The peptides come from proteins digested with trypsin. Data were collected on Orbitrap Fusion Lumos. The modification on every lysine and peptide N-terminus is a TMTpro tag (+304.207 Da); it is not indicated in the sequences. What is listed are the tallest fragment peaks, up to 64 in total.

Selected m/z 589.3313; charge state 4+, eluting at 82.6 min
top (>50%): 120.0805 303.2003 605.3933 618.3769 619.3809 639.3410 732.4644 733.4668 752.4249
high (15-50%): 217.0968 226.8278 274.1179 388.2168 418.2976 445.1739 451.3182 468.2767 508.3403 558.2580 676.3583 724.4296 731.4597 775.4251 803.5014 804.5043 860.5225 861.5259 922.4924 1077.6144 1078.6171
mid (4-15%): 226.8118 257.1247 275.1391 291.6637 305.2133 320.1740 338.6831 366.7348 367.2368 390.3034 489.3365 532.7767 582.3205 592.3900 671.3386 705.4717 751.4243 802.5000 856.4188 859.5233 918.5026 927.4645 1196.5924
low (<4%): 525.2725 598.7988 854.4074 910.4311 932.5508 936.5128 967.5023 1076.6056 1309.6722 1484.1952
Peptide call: YNGLPSMEILGQAAPGK (very strong, 99%)
Modified residues: only the fixed ones
Calculated monoisotopic mass: 2353.2961 Da
Bond coverage: 11 of 16
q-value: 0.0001
Precursor neutral mass: 2353.296 Da
Annotation: 605.3933: y3 | 639.3410: b3 | 752.4249: b4 | 303.2003: y3(2+) | 508.3403: y2 | 445.1739: internal PSME | 724.4296: a4 | 558.2580: internal PSMEI | 451.3182: y1 | 468.2767: b1 | 582.3205: b2 | 671.3386: internal PSMEIL | 1196.5924: b8 | 305.2133: intact tag | 257.1247: internal GQA | 918.5026: b6-H2O | 936.5128: b6 | 1309.6722: b9 | 932.5508: y7